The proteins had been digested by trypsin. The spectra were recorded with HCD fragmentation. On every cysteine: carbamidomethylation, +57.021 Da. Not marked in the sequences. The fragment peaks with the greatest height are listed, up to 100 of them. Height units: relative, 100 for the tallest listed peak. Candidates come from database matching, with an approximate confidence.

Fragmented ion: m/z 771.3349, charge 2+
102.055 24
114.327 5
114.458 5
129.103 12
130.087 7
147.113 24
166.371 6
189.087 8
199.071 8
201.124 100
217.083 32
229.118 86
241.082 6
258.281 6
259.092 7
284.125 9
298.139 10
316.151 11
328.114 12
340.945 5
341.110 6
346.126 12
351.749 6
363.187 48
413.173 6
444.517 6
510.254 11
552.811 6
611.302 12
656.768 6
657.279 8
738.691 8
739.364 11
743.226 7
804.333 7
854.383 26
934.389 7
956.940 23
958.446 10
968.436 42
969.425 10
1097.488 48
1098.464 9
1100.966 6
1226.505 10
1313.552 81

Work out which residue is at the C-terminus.
K, that is, lysine.

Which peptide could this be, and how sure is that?
VESEENDQTFSEK [confident]

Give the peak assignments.
a2 (201.124), b2 (229.118), y11 (1313.552), y3 (363.187), y9 (1097.488), y8 (968.436), internal ES (217.083), y7 (854.383), immonium E (102.055), y1 (147.113), y1-H2O (129.103), y5 (611.302), internal ESE (346.126), internal ESE-H2O (328.114), y4 (510.254), b3 (316.151), y6 (739.364), b3-H2O (298.139), y10 (1226.505), internal ES-H2O (199.071), y11²⁺ (657.279), internal ES-CO (189.087), internal EE (259.092), y1-NH3 (130.087), internal EE-H2O (241.082)

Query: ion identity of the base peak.
m/z 201.124 is assigned as a2, that is, the first 2 residues (VE), charge 1+, minus CO.

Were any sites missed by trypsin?
None present.

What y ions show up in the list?
y1, y3, y4, y5, y6, y7, y8, y9, y10 and y11.